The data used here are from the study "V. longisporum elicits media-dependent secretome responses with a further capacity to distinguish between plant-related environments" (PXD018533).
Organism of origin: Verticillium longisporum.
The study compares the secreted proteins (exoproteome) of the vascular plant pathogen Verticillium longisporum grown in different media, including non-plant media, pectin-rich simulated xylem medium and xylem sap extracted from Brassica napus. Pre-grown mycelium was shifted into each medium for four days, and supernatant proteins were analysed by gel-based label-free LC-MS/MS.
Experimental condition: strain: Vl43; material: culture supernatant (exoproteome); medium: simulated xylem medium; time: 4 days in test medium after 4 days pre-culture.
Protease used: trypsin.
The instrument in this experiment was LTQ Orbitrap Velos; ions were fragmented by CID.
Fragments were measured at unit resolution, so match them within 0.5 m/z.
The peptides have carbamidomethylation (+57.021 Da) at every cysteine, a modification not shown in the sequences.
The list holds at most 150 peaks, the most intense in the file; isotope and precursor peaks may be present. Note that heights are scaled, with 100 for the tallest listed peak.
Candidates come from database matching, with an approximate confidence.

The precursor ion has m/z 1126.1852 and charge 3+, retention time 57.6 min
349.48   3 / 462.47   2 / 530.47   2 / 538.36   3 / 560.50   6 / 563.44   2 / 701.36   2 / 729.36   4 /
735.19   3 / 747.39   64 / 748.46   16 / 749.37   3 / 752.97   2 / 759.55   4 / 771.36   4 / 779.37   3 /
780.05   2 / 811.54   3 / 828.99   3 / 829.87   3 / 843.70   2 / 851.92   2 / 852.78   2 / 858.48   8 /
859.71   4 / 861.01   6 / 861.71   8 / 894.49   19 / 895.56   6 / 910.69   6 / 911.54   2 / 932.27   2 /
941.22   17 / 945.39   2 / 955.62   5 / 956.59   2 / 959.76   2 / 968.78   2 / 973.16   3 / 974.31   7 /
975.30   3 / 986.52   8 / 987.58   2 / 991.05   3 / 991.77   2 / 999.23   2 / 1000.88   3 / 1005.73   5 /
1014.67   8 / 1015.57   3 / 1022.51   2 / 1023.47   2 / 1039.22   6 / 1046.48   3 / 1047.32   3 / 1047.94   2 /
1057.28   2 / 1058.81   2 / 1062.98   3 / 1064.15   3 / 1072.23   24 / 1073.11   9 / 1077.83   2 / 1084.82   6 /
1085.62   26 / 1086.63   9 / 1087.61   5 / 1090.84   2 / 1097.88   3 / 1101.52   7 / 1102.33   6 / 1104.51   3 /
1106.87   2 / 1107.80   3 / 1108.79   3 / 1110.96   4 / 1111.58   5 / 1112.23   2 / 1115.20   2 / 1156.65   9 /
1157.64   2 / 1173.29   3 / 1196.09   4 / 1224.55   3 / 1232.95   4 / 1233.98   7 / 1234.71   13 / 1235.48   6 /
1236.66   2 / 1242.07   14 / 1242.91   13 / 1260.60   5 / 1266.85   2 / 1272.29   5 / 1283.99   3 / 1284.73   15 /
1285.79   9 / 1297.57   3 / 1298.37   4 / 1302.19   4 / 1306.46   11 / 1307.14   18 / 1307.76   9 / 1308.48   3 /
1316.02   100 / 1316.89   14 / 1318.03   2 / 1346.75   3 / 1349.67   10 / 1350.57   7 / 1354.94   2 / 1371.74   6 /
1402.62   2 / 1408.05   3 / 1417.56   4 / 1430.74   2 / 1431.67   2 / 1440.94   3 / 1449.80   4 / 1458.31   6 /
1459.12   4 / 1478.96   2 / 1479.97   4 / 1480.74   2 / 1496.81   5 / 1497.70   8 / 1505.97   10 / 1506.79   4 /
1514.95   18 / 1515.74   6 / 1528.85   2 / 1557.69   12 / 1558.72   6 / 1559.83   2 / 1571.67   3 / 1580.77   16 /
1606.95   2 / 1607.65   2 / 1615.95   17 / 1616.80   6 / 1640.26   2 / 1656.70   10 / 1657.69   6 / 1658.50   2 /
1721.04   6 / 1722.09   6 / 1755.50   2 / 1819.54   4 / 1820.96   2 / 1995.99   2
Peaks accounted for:
- 563.44: y5
- 747.39: y7
- 748.46: y7+i
- 779.37: b14^2
- 828.99: y14^2
- 858.48: b8
- 861.01: b15^2
- 894.49: y8
- 895.56: y8+i
- 941.22: b16^2
- 986.52: b9
- 987.58: b9+i
- 1014.67: b17^2
- 1022.51: y9
- 1023.47: y9+i
- 1072.23: b18^2
- 1085.62: b10
- 1086.63: b10+i
- 1156.65: b11
- 1157.64: b11+i
- 1196.09: y20^2
- 1234.71: y11
- 1242.07: b21^2
- 1284.73: b12
- 1285.79: b12+i
- 1306.46: b22-18^2
- 1316.02: b22^2
- 1349.67: y12
- 1350.57: y12+i
- 1371.74: b13
- 1402.62: y24^2
- 1458.31: b25^2
- 1496.81: y13
- 1505.97: b26-18^2
- 1514.95: b26^2
- 1557.69: b14 or y27^2
- 1615.95: b28^2
- 1656.70: y14
- 1657.69: y14+i
Peptide call: FDRPGGEVQVAQSWYCFDDPQFPSTIMAK (prob. 99%)
Mods: only the fixed ones | Chemical formula: C152H218N38O46S2 | Mass error: +0.3 ppm | Backbone bonds with an ion: 19 of 28 | Source protein: AA1-like domain-containing protein (BN1708_007428, A0A0G4M056) | Species: Verticillium longisporum | Order not fixed by the main ion series: F1-G5, G6-V8, D19-P20, P23-S24, M27-A28